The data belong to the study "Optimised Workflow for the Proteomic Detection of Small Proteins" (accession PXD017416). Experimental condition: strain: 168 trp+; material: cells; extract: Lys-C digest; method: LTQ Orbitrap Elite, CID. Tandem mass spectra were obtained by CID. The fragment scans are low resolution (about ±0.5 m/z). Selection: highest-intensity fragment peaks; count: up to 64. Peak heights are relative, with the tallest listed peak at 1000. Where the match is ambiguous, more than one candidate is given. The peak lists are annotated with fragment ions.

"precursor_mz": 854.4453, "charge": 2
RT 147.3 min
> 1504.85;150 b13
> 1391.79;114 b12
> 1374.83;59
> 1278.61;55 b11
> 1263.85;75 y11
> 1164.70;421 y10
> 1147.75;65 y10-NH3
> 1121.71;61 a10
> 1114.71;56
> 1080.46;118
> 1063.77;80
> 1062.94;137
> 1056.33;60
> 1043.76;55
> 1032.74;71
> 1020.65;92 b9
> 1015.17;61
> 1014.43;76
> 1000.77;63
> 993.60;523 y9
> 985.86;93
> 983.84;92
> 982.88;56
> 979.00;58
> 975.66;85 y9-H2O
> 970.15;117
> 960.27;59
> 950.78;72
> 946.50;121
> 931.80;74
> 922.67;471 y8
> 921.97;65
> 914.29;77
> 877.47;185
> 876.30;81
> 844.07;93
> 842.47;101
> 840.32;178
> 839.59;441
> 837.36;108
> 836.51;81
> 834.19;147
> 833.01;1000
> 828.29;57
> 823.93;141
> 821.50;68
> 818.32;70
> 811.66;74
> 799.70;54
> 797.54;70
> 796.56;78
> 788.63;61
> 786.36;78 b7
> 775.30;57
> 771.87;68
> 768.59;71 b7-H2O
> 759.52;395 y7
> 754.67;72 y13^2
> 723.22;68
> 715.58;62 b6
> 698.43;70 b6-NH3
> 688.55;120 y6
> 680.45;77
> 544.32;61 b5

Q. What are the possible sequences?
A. SLDEVK[Carbamyl]AYAEELLGK
Certainty: 90%

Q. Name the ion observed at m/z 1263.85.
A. For m/z 1263.85, the assignment is y11: the last 11 residues (VKAYAEELLGK), charge 1+.

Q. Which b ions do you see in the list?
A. b5, b6, b7, b9, b11, b12 and b13.

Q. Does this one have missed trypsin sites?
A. Zero.